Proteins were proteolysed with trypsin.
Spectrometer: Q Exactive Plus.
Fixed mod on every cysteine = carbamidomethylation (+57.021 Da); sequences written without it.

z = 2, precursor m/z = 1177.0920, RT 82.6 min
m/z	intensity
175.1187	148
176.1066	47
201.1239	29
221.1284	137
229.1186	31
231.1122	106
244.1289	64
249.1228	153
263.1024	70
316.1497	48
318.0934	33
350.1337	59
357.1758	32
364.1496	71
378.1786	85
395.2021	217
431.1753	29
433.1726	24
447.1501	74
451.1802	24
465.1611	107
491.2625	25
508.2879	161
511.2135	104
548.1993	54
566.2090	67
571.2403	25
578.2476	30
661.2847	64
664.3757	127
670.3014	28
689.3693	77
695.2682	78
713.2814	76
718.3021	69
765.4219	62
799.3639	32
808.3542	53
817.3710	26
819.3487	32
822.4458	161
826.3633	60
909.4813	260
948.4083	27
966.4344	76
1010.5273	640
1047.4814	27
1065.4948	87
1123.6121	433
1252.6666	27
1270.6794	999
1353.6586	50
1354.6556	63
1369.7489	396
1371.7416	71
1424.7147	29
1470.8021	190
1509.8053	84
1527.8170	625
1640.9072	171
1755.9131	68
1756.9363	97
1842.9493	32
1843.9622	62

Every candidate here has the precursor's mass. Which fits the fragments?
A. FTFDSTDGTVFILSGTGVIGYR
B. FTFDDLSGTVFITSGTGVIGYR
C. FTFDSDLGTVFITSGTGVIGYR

FTFDSDLGTVFITSGTGVIGYR, candidate C. Per candidate, the matched b and y ions number 11 for A, 17 for B and 20 for C.

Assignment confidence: firm, 99%
Annotation: [(175.1187, "y1"), (201.1239, "int TV"), (221.1284, "a2"), (229.1186, "int DL"), (231.1122, "b2-H2O"), (249.1228, "b2"), (263.1024, "int FD"), (316.1497, "int SDL"), (318.0934, "int DSD"), (350.1337, "int FDS"), (364.1496, "int TFD"), (378.1786, "b3-H2O"), (395.2021, "y3"), (431.1753, "int DSDL"), (451.1802, "int TFDS"), (465.1611, "int FDSD"), (491.2625, "y4-NH3"), (508.2879, "y4"), (511.2135, "b4"), (664.3757, "y6"), (695.2682, "b6-H2O"), (713.2814, "b6"), (765.4219, "y7"), (808.3542, "b7-H2O"), (822.4458, "y8"), (826.3633, "b7"), (909.4813, "y9"), (966.4344, "b9-H2O"), (1010.5273, "y10"), (1065.4948, "b10-H2O"), (1123.6121, "y11"), (1252.6666, "y12-H2O"), (1270.6794, "y12"), (1369.7489, "y13"), (1470.8021, "y14"), (1509.8053, "y15-H2O"), (1527.8170, "y15"), (1640.9072, "y16"), (1755.9131, "y17"), (1842.9493, "y18"), (1843.9622, "y18 M+1")]